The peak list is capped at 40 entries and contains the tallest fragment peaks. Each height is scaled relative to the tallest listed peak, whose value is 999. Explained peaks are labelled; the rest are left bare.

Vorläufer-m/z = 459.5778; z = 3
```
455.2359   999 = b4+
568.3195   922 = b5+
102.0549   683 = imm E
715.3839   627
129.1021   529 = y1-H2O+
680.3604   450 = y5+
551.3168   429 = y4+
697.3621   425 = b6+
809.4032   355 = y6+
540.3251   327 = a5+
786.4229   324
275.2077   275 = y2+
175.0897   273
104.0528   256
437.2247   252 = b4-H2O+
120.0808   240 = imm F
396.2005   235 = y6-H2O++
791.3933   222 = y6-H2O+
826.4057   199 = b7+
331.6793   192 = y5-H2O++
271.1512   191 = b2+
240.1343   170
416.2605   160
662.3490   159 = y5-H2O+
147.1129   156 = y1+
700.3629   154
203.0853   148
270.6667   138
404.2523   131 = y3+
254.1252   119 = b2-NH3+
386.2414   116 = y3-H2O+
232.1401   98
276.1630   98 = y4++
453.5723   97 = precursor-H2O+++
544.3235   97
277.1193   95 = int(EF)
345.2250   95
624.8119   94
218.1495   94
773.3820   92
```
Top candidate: NRPSLEEFEKK
How sure: almost certain, 99%
Runners-up: none
Modified residues: none | Precursor error: +1.4 ppm | Matched intensity: 74% | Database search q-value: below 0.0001 | Source protein: beta-N-acetylhexosaminidase (Amuc_1032, B2UQX3) | Protein positions: 457-467 | Precursor neutral mass: 1375.712 Da | Order not shown by the fragments: N1-R2, P3-S4

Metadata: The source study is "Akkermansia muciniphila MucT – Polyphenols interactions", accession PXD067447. Sample: Akkermansia muciniphila ATCC BAA-835. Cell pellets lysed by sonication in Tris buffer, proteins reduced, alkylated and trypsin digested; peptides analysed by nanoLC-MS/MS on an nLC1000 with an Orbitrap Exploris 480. Digest: trypsin. Tandem mass spectra were obtained on Orbitrap Exploris 480 by means of HCD fragmentation.